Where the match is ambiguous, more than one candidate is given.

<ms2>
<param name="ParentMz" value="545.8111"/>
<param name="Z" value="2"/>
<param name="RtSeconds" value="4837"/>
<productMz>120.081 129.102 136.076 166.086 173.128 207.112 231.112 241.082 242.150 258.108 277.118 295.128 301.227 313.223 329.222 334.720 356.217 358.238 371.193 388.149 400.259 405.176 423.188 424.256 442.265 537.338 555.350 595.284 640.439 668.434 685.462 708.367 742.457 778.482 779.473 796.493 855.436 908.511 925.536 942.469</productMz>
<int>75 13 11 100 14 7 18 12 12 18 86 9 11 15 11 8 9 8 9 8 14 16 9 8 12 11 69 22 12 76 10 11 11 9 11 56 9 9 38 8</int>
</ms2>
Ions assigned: 166.086 (y1 +F), 295.128 (y2 +E), 423.188 (y3 +Q), 313.223 (b3 +KAI), 442.265 (b4 +E), 555.350 (b5 +L), 668.434 (b6 +L), 334.720 (b6++), 796.493 (b7 +Q), 925.536 (b8 +E), 277.118 (y2-H2O), 405.176 (y3-H2O), 424.256 (b4-H2O), 537.338 (b5-H2O), 778.482 (b7-H2O), 779.473 (b7-NH3), 908.511 (b8-NH3), 640.439 (a6), 242.150 (LQ internal), 258.108 (QE internal), 356.217 (IEL internal), 371.193 (LQE internal), 120.081 (immonium F)
First choice: KAIELLQEF
Certainty: very high
Mods: none
Formula: C51H83N11O15
Calculated mass: 1089.6070 Da
Bond coverage: 6 of 8
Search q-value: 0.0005
Species: Homo sapiens
Measured neutral mass: 1089.608 Da
Residues the ladder does not order: K1-I3

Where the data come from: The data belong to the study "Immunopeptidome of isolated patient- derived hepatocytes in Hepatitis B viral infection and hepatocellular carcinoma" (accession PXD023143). Sample: Homo sapiens. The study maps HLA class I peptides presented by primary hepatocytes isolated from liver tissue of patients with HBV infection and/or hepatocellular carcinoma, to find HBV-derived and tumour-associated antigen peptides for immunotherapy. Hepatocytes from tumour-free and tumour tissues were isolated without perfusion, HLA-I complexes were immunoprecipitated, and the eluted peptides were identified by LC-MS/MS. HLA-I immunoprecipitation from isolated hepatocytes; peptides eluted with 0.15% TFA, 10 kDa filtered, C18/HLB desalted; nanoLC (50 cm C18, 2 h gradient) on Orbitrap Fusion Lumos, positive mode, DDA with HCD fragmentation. The sample: extract: HLA-I bound peptides (immunoprecipitation). Proteolytic digestion was not part of the sample preparation. Instrument used: Orbitrap Fusion Lumos. Fragmentation used: HCD.